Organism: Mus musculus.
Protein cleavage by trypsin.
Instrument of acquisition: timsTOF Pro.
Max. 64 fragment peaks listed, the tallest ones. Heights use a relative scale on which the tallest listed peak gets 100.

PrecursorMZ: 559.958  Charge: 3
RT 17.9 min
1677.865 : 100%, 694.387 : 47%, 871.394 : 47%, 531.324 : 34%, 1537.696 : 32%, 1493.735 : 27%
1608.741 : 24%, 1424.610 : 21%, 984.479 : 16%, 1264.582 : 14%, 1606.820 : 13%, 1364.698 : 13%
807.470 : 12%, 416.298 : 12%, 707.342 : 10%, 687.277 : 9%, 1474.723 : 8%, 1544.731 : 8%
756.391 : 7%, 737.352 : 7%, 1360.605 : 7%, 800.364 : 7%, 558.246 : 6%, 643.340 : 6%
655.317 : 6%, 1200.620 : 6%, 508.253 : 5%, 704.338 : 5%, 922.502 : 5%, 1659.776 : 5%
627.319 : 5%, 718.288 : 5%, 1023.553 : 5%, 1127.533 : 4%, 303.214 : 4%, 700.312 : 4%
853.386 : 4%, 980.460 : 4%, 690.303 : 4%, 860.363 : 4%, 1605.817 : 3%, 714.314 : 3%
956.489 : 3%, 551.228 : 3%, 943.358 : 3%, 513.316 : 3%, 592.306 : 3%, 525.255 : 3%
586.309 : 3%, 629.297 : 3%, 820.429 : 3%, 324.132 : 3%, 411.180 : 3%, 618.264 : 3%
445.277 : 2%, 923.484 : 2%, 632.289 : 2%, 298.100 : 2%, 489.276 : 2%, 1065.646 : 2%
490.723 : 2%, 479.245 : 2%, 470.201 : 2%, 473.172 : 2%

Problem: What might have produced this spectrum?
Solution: ALEH(cam)FTDLYDIKR, probability 0.90

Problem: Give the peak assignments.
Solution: 1677.865 -> parent+, 694.387 -> y5+, 871.394 -> b7+, 531.324 -> y4+, 1493.735 -> y11+, 984.479 -> b8+, 1606.820 -> y12+, 1364.698 -> y10+, 807.470 -> y6+, 416.298 -> y3+, 655.317 -> b5+, 508.253 -> b4+, 922.502 -> y7+, 1023.553 -> y8+, 303.214 -> y2+, 853.386 -> b7-H2O+, 956.489 -> a8+, 513.316 -> y4-H2O+, 324.132 -> int(EH(cam))

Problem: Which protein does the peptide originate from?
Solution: Clathrin heavy chain 1 (Cltc, Q68FD5), residues 626 to 638; it is shared, with other genes numbering 1.